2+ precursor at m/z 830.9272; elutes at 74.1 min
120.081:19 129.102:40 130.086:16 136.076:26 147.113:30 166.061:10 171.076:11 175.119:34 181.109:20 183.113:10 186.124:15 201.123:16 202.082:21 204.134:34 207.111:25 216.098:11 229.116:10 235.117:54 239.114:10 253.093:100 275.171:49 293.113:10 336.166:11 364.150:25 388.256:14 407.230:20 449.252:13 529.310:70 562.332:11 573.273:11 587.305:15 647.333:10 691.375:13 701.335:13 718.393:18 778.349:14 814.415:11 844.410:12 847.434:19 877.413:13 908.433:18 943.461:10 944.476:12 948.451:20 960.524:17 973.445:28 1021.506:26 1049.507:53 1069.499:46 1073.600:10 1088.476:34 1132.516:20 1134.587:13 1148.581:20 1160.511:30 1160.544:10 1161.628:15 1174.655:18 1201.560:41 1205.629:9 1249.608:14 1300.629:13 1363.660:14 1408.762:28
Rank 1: HDPHTLIEGC(+57.02)LIAGK
Confidence: high
Alternatives: none close
Molecular formula: C72H117N21O22S
Theoretical neutral mass: 1659.8403 Da
Precursor error: -0.3 ppm
Bonds covered: 11 of 14
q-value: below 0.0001
Measured neutral mass: 1659.840 Da
Order taken from the database: H1-D2, P3-H4, G9-C10
Assigned peaks: y1-H2O+ at 129.102, y1-NH3+ at 130.086, y1+ at 147.113, y2-H2O+ at 186.124, y2+ at 204.134, b2+ at 253.093, y3+ at 275.171, int. PHT at 336.166, y4+ at 388.256, int. PHTL at 449.252, int. PHTLI at 562.332, int. PHTLIE at 691.375, b6+ at 701.335, y7+ at 718.393, b7+ at 814.415, y8+ at 847.434, b8+ at 943.461, y9+ at 960.524, y10+ at 1073.600, a10+ at 1132.516, b10+ at 1160.511, y11+ at 1174.655, y13+ at 1408.762

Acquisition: The sample was taken from Schistosoma mansoni. Sample conditions: material: male head; time: adult, 45 days after mouse infection; sex: male. Protease for the digest: trypsin.